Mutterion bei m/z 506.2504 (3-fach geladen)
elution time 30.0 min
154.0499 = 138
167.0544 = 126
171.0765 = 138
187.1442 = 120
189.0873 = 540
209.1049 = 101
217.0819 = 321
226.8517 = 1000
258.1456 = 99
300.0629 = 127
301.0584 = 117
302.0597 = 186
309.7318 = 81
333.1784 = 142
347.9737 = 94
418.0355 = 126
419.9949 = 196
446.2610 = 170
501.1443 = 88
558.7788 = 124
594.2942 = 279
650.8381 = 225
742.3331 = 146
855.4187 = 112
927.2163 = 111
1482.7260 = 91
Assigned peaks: 189.0873 is a2 | 217.0819 is b2 | 258.1456 is y2-H2O | 333.1784 is y3 | 446.2610 is y4 | 558.7788 is y9 2+ | 594.2942 is y10 2+ | 650.8381 is y11 2+
Possible identities: {"SEIAHRFN[Deamidated]DLGEK": "moderate"}
Precursor neutral mass: 1515.729 Da

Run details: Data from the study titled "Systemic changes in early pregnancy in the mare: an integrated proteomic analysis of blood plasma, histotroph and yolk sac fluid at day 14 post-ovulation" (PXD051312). The sample comes from Equus caballus. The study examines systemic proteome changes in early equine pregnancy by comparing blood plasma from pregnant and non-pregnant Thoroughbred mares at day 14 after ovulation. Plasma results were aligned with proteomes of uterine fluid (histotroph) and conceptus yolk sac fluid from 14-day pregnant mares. Sample details: health: non-pregnant; time: day 14 post-ovulation. Protein digestion was performed with trypsin. Fragmentation was carried out by HCD.